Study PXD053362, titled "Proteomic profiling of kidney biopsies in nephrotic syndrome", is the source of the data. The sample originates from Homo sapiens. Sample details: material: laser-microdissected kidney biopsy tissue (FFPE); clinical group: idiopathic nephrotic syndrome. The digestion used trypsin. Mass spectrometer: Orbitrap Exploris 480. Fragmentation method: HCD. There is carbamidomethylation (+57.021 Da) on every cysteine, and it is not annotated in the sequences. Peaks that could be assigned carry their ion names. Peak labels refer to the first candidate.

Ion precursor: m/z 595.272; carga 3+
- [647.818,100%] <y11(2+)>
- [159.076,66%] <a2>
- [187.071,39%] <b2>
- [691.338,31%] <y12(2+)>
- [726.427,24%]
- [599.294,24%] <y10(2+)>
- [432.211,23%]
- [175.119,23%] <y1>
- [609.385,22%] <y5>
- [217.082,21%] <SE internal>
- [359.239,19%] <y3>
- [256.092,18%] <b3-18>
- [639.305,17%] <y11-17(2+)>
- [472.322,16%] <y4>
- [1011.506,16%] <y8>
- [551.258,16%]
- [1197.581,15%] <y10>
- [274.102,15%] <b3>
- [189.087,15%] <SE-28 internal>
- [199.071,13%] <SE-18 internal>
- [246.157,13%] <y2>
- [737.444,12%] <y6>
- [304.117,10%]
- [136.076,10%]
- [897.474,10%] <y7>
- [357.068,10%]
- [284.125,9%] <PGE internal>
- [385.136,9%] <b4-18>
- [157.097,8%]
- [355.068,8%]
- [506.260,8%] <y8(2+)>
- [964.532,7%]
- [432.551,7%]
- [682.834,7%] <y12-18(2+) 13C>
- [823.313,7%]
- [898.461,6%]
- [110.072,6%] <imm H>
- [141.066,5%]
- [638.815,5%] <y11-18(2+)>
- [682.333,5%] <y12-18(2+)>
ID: DASESPGENCQHLLAR (99%)
Modifications: only the fixed ones; Monoisotopic mass: 1782.7955 Da; Bonds covered: 13 of 15; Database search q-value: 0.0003; From protein: Tetratricopeptide repeat protein 38 (TTC38, Q5R3I4); Position in protein: 358-373; Protein's organism: Homo sapiens; Neutral mass: 1782.794 Da; Order not fixed by the main ion series: D1-A2, G7-E8